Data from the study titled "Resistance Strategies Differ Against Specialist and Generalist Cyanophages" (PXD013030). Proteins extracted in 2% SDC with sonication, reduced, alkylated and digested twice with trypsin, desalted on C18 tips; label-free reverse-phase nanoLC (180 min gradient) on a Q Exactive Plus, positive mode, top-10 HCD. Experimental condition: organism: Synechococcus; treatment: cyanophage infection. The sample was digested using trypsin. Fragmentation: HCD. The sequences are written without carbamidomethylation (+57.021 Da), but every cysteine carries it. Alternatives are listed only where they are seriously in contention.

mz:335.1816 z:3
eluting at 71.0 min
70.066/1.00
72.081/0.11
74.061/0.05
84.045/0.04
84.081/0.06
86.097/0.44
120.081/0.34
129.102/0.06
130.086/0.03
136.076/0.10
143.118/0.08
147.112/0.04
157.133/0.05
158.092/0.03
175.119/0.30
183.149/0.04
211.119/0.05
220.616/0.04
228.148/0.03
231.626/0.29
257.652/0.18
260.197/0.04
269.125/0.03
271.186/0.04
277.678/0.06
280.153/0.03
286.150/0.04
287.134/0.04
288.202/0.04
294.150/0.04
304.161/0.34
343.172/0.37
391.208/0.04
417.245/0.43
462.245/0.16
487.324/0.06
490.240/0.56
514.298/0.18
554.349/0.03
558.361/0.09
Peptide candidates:
#1 ARDFPLER | very strong
Formula: C44H70N14O13
Precursor error: -1.7 ppm
Matched intensity: 76%
Bonds covered: 6 of 7
Order taken from the database: A1-R2
Fragment ions:
70.066/1.00 [imm(P)]
72.081/0.11 [?]
74.061/0.05 [?]
84.045/0.04 [imm(E-H2O)]
84.081/0.06 [?]
86.097/0.44 [imm(L/I)]
120.081/0.34 [imm(F)]
129.102/0.06 [?]
130.086/0.03 [?]
136.076/0.10 [?]
143.118/0.08 [?]
147.112/0.04 [?]
157.133/0.05 [?]
158.092/0.03 [y1-NH3]
175.119/0.30 [y1]
183.149/0.04 [?]
211.119/0.05 [b2-NH3]
220.616/0.04 [?]
228.148/0.03 [b2]
231.626/0.29 [?]
257.652/0.18 [y4++]
260.197/0.04 [?]
269.125/0.03 [?]
271.186/0.04 [?]
277.678/0.06 [?]
280.153/0.03 [?]
286.150/0.04 [y2-H2O]
287.134/0.04 [y2-NH3]
288.202/0.04 [?]
294.150/0.04 [b5++]
304.161/0.34 [y2]
343.172/0.37 [b3]
391.208/0.04 [?]
417.245/0.43 [y3]
462.245/0.16 [a4]
487.324/0.06 [?]
490.240/0.56 [b4]
514.298/0.18 [y4]
554.349/0.03 [?]
558.361/0.09 [?]